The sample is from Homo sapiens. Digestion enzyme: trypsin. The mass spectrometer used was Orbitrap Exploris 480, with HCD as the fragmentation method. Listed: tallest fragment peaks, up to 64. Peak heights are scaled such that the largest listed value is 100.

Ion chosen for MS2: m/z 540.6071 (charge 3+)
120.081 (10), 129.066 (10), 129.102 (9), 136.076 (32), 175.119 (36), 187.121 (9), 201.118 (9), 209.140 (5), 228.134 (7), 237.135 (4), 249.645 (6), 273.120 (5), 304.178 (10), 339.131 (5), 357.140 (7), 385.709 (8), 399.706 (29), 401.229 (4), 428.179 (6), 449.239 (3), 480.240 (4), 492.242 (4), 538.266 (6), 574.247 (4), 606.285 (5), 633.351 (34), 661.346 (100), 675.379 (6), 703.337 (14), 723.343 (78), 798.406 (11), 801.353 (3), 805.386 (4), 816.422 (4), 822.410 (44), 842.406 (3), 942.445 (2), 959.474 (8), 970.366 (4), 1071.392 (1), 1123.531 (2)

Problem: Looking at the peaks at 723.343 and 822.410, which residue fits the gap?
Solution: A difference of 99.067 is observed; it matches valine (V), residue mass 99.068.

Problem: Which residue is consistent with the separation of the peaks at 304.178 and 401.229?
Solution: The distance between the peaks is 97.051, which fits the residue mass of proline (P), 97.053.

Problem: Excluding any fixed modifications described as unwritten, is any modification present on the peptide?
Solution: No reportable modification.

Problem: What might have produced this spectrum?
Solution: RFPPYHVGQTFDR
Probability: 99%
Other candidates: none

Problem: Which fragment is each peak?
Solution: 175.119 y1, 538.266 y4, 723.343 y6, 822.410 y7, 959.474 y8, 480.240 y8^2, 304.178 b2, 401.229 b3, 201.118 b3^2, 249.645 b4^2, 661.346 b5, 798.406 b6, 399.706 b6^2, 449.239 b7^2, 273.120 y2-17, 805.386 y7-17, 942.445 y8-17, 633.351 a5, 209.140 HV-28 internal, 237.135 HV internal, 120.081 F immonium, 136.076 Y immonium